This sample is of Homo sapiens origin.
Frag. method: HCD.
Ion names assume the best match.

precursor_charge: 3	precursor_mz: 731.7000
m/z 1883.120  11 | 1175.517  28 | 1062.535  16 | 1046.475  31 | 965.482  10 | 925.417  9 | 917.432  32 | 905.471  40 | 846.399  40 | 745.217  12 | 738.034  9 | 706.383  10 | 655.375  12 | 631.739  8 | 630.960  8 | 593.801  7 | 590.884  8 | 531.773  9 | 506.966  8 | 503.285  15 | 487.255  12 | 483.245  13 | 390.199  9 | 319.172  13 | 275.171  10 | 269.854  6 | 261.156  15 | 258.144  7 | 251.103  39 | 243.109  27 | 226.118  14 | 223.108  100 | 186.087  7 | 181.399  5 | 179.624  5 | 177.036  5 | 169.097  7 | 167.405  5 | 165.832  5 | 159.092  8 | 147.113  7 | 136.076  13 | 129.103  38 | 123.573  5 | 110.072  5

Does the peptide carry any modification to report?
The answer is no.

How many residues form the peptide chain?
Number of residues: 19.

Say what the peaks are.
  223.108 a2+
  905.471 b8+
  846.399 y7+
  251.103 b2+
  129.103 y1-H2O+
  917.432 y8+
  1046.475 y9+
  1175.517 y10+
  261.156 y2+
  503.285 y4+
  136.076 immonium Y
  706.383 b6+
  390.199 y3+
  147.113 y1+
  186.087 internal-AN

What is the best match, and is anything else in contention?
#1 SYLDKVQALEEANNDLENK (prob. 0.90)

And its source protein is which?
Keratin, type I cytoskeletal 9 (KRT9, P35527), residues 166 to 184.

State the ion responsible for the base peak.
m/z 223.108 is a2+: the first 2 residues (SY), charge 1+, minus CO.

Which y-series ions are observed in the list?
y1, y2, y3, y4, y7, y8, y9 and y10.